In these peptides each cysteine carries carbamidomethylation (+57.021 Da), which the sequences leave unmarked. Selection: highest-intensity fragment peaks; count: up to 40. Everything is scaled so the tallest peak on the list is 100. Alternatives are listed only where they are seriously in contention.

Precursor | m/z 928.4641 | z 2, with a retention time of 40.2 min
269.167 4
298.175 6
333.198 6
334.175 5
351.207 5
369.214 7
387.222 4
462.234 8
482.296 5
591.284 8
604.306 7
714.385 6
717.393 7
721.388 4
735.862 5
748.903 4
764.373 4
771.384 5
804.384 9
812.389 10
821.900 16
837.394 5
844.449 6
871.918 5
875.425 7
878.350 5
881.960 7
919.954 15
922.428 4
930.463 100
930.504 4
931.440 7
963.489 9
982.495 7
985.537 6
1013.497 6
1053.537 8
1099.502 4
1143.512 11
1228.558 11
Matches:
1) LTTALQESHANVEEWK: 99%
Modified residues: none
Monoisotopic mass: 1854.9112 Da
Intensity explained: 32%
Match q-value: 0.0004
Order not shown by the fragments: T2-A4, L5-Q6, N11-V12, W15-K16
Annotation: 333.198: y2 | 462.234: y3 | 591.284: y4 | 804.384: y6 | 875.425: y7 | 1099.502: y9 | 1228.558: y10 | 871.918: y15 2+ | 387.222: b4 | 844.449: b8 | 812.389: y14-H2O 2+ | 298.175: b3-H2O | 369.214: b4-H2O | 482.296: b5-H2O | 963.489: b9-H2O | 919.954: prec-NH3 2+

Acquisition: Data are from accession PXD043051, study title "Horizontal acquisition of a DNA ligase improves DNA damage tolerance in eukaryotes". The analysed material came from Adineta vaga. Sample details: material: whole animal soluble protein extract. Digestion: trypsin. Acquisition was done on timsTOF Pro.